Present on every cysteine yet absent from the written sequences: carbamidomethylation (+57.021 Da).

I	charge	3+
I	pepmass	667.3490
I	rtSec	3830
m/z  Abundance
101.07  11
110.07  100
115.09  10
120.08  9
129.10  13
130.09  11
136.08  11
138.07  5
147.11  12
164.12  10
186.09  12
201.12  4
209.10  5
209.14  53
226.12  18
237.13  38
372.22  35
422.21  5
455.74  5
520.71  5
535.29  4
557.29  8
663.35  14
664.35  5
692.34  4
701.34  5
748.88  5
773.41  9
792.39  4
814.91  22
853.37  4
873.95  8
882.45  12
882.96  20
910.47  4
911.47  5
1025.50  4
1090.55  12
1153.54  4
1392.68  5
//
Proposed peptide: HVGQLQLAQDHSSLNPQK
Probability: 99%
Formula: C85H138N28O28 | Theoretical neutral mass: 1999.0235 Da | Precursor error: +0.8 ppm | From protein: Ubiquitin carboxyl-terminal hydrolase 44 (USP44, Q9H0E7) | Taxon: Homo sapiens | Residues the ladder does not order: H1-V2, G3-Q4, L7-A8, L14-N15, P16-Q17
Peak labels:
| m/z | ion |
|---|---|
| 147.11 | y(1) |
| 372.22 | y(3) |
| 773.41 | y(7) |
| 910.47 | y(8) |
| 455.74 | y(8) 2+ |
| 1025.50 | y(9) |
| 1153.54 | y(10) |
| 882.45 | y(16) 2+ |
| 237.13 | b(2) |
| 422.21 | b(4) |
| 535.29 | b(5) |
| 663.35 | b(6) |
| 1090.55 | b(10) |
| 701.34 | b(13) 2+ |
| 814.91 | b(15) 2+ |
| 129.10 | y(1)-H2O |
| 130.09 | y(1)-NH3 |
| 873.95 | y(16)-NH3 2+ |
| 692.34 | b(13)-H2O 2+ |
| 748.88 | b(14)-H2O 2+ |
| 209.14 | a(2) |
| 186.09 | int(GQ) |
| 201.12 | int(SL) |
| 226.12 | int(PQ) |
| 101.07 | immonium Q |
| 110.07 | immonium H |
| 882.96 | y(16) 2+ isotope |

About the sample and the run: Material from Homo sapiens was analysed. Experimental condition: material: cultured cells; method: SILAC triplex (light, medium, heavy), Q Exactive HCD DDA; mixed cell types: embryonic stem cells, embryonic stem cell-derived MSC, bone marrow-derived MSC; extract: cytosolic protein fraction; fraction: 8. Proteolysis: trypsin. These are HCD spectra.